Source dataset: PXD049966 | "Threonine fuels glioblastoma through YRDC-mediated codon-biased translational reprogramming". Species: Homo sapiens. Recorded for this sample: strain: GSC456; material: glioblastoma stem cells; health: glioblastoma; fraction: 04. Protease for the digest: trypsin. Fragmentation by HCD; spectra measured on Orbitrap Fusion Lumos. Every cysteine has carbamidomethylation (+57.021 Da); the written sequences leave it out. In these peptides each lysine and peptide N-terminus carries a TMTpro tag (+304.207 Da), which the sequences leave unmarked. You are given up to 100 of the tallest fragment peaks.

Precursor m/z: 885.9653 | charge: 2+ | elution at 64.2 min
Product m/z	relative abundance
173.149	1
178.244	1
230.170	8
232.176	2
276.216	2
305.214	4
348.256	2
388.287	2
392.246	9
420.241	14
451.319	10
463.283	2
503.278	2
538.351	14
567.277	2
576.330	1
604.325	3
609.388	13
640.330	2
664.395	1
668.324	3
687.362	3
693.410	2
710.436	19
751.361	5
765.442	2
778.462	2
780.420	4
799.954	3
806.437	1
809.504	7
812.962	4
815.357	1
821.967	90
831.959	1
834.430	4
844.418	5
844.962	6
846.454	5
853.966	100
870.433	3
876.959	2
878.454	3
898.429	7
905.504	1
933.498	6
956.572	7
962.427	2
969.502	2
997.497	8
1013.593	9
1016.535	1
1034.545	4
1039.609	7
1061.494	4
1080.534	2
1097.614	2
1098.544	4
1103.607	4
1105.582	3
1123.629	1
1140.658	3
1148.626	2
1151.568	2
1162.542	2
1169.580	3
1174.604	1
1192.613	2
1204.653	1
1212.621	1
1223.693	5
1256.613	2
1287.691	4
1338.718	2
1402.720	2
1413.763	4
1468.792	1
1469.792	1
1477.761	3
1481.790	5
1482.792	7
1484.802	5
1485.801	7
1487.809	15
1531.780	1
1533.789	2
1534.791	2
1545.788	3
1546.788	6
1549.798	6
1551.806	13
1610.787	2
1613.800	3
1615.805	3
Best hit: DM(ox)TM(ox)FVTASK
Certainty: near certain, 99%
Monoisotopic mass: 1769.9189 Da | Mass error: -1.6 ppm | Organism: Homo sapiens | Precursor neutral mass: 1769.916 Da
Peak identities:
  305.214 cleaved tag
  392.246 a1
  420.241 b1
  451.319 y1
  503.278 b2-CH4SO
  538.351 y2
  567.277 b2
  604.325 b3-CH4SO
  609.388 y3
  640.330 a3
  668.324 b3
  693.410 y4-NH3
  710.436 y4
  751.361 b4-CH4SO
  809.504 y5
  815.357 b4
  853.966 p-CH4SO 2+
  876.959 p-H2O 2+
  898.429 b5-CH4SO
  956.572 y6
  962.427 b5
  997.497 b6-CH4SO
  1039.609 y7-CH4SO
  1061.494 b6
  1098.544 b7-CH4SO
  1103.607 y7
  1140.658 y8-CH4SO
  1162.542 b7
  1169.580 b8-CH4SO
  1204.653 y8
  1256.613 b9-CH4SO
  1287.691 y9-CH4SO